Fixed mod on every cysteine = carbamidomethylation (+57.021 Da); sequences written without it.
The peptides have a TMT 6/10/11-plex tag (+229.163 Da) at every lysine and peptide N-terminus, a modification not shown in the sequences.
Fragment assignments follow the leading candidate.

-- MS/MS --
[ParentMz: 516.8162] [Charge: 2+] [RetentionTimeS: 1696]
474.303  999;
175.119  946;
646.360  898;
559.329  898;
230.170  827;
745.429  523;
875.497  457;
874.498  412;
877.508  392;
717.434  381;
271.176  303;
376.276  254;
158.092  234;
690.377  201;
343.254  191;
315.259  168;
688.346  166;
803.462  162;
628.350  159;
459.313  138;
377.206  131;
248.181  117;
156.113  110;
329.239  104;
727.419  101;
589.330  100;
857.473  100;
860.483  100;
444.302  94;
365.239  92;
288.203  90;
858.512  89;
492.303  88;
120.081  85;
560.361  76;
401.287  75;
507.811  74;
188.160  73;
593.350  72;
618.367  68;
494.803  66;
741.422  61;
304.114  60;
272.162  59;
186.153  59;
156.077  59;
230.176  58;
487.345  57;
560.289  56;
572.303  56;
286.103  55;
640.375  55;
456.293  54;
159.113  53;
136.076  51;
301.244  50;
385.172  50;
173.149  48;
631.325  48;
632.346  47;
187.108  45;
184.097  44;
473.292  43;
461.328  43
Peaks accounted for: 158.092 [y1-NH3], 159.113 [SV-CO internal], 175.119 [y1], 187.108 [SV internal], 230.170 [tag ion], 271.176 [y2-NH3], 286.103 [TDS-H2O internal], 288.203 [y2], 304.114 [TDS internal], 315.259 [a1], 343.254 [b1], 444.302 [b2], 456.293 [y4-H2O], 474.303 [y4], 507.811 [p-H2O++], 559.329 [b3], 572.303 [y5-NH3], 589.330 [y5], 618.367 [a4], 628.350 [b4-H2O], 646.360 [b4], 690.377 [y6], 717.434 [a5], 727.419 [b5-H2O], 745.429 [b5], 858.512 [b6]
Best match: LTDSVLR
Certainty: secure, 99%
Modified residues: only the fixed ones; Chemical formula: C42[13C]4H82N11[15N]O14; Monoisotopic mass: 1031.6178 Da; Precursor error: +0.0 ppm; Intensity explained: 65%; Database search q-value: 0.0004; Protein match: WD repeat-containing protein 82 (Wdr82, M0R565); Residues: 3-9; Order not fixed by the main ion series: none

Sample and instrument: The sample analysed here came from Rattus norvegicus. Sample conditions: material: whole brain. The protease here was trypsin. Instrument: Orbitrap Fusion, HCD.